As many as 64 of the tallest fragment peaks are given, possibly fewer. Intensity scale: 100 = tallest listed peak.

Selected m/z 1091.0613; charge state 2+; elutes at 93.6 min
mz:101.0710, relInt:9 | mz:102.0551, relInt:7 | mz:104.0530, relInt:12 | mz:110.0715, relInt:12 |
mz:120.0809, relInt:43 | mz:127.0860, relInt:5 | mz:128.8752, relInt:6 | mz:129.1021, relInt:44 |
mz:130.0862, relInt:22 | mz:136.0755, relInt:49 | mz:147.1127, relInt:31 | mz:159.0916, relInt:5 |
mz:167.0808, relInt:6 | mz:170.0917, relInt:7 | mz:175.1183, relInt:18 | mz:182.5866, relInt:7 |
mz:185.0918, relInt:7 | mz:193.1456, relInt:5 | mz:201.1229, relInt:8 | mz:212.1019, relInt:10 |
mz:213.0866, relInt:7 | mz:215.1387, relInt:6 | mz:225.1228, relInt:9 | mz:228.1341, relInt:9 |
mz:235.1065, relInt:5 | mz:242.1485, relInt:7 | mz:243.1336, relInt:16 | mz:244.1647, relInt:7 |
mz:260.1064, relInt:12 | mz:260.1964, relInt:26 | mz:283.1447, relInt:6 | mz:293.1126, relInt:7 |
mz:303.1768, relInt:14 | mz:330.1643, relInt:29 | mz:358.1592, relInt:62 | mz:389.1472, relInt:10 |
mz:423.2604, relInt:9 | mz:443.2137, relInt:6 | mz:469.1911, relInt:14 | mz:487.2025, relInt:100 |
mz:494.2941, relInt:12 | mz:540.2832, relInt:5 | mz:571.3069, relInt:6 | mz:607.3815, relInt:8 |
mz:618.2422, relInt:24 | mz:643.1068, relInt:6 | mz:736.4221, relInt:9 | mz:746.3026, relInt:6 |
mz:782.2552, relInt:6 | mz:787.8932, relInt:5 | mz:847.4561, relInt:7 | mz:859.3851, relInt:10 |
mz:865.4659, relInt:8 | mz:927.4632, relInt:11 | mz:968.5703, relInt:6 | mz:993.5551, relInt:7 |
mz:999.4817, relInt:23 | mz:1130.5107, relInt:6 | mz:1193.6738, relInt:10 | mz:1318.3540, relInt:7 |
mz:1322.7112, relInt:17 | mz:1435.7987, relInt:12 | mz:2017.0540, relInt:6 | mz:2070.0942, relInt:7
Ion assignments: 147.1127: y1 +K, 260.1964: y2 +L, 423.2604: y3 +Y, 494.2941: y4 +A, 607.3815: y5 +L, 736.4221: y6 +E, 865.4659: y7 +E, 993.5551: y8 +K, 1193.6738: y10 +SL, 1322.7112: y11 +E, 1435.7987: y12 +I, 358.1592: b3 +[Formyl]-TDL, 487.2025: b4 +E, 618.2422: b5 +M, 746.3026: b6 +Q, 859.3851: b7 +I, 129.1021: y1-H2O, 130.0862: y1-NH3, 847.4561: y7-H2O, 469.1911: b4-H2O, 102.0551: a1, 330.1643: a3, 201.1229: int(SL), 215.1387: int(LE-CO), 225.1228: int(LE-H2O), 235.1065: int(AY), 242.1485: int(QI), 243.1336: int(LE), 260.1064: int(MQ), 389.1472: int(EMQ), 443.2137: int(EELA), 101.0710: Imm-Q, 104.0530: Imm-M, 136.0755: Imm-Y
Best candidate: [Formyl]-TDLEMQIESLKEELAYLK
Est. probability: 0.75
Not ruled out: [Formyl]-TLDEMQIESLKEELAYLK [0.10]
The peaks leave doubt about the order of one residue pair.

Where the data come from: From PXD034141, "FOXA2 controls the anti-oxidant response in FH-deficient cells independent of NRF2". Sample source (organism): Mus musculus. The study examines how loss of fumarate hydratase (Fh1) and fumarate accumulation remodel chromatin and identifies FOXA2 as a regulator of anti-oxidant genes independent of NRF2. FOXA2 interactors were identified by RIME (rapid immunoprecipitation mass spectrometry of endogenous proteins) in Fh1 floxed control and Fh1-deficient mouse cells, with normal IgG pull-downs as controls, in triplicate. The sample: strain: Fh1fl/fl cell line; material: cells; genotype: wild type (Fh1 floxed); time: 48 hours culture; extract: RIME immunoprecipitation, on-bead tryptic digest. enzyme=trypsin. Data were collected with HCD fragmentation on Q Exactive HF.